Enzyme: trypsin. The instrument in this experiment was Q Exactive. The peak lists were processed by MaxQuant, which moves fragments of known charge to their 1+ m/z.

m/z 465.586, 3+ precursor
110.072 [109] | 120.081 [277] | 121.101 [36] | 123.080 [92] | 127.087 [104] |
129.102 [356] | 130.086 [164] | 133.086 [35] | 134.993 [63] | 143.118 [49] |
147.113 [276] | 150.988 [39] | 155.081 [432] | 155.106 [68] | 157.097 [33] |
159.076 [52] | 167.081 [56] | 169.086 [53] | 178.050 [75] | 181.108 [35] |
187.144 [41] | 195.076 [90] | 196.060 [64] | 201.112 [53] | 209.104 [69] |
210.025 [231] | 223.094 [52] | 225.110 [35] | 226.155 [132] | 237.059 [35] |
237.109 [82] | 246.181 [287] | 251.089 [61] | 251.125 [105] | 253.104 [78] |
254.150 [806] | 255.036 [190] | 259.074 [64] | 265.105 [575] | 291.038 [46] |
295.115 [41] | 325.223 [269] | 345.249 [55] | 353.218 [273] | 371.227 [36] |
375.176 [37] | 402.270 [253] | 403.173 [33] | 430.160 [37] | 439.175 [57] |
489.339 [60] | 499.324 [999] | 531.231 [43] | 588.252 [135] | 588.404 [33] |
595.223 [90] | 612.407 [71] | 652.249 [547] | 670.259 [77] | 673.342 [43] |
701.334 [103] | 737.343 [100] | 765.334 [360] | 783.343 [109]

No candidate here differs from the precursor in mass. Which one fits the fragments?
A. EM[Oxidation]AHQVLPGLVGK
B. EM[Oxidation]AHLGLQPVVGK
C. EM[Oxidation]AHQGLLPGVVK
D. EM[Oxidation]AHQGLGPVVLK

C; EM[Oxidation]AHQGLLPGVVK. A count of matched b and y ions gives 1 for A, 3 for B, 8 for C and 4 for D.

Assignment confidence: secure
Peak labels: H immonium = 110.07 | y1-H2O = 129.10 | y1-NH3 = 130.09 | y1 = 147.11 | y2 = 246.18 | internal-PGV = 254.15 | b2-H2O = 259.07 | y3 = 345.25 | internal-PGVV = 353.22 | y4 = 402.27 | y5 = 499.32 | b5-H2O = 595.22 | y6 = 612.41 | b6-H2O = 652.25 | b6 = 670.26 | b7-H2O = 765.33 | b7 = 783.34